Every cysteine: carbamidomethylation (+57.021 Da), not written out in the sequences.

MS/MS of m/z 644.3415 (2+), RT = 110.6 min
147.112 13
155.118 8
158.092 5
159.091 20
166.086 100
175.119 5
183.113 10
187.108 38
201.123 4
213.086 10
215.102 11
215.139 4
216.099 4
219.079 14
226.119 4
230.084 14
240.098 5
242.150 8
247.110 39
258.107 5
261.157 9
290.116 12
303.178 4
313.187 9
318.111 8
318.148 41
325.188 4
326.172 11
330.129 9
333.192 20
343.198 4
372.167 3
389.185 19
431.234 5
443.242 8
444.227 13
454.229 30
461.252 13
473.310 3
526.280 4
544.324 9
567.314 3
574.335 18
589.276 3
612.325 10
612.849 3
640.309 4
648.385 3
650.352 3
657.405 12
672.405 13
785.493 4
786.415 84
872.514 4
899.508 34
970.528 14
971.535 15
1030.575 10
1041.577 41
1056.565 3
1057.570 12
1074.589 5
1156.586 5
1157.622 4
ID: VM[Oxidation]AALPDIQWK (firm, 99%)
Chemical formula: C59H94N14O16S | Calculated monoisotopic mass: 1286.6693 Da | Error: -0.7 ppm | Explained intensity: 58% | Protein's organism: Bdellovibrio bacteriovorus | Residues the ladder does not order: V1-M2, P6-D7
Marked peaks: 147.112 [y1], 159.091 [imm(W)], 183.113 [b2-64], 213.086 [int PD], 219.079 [int M[Oxidation]A], 242.150 [int IQ], 247.110 [b2], 290.116 [int M[Oxidation]AA], 318.148 [b3], 325.188 [b4-64], 326.172 [int LPD], 333.192 [y2], 389.185 [b4], 443.242 [y3-18], 444.227 [y3-17], 454.229 [int PDIQ], 461.252 [y3], 574.335 [y4], 640.309 [int PDIQW], 650.352 [b7-64], 786.415 [y6], 899.508 [y7], 970.528 [y8], 971.535 [y8 13C], 1041.577 [y9]

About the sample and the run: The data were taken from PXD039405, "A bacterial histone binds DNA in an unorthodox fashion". The study tests whether the histone-fold protein Bd0055 is an abundant chromatin component in the predatory bacterium Bdellovibrio bacteriovorus. Label-free proteomics was done on whole cell extracts of attack-phase cells and on sucrose-gradient fractions (soluble top fraction versus nucleoid fraction) to measure protein abundance and nucleoid enrichment. This deposit holds whole cell extract runs and top-fraction runs, each in duplicate. Experimental condition: organism: Bdellovibrio bacteriovorus; material: cells; extract: whole cell extract; method: Q Exactive, HCD, 120 min gradient. Digestion of the proteins employed trypsin. Peptides were fragmented with HCD.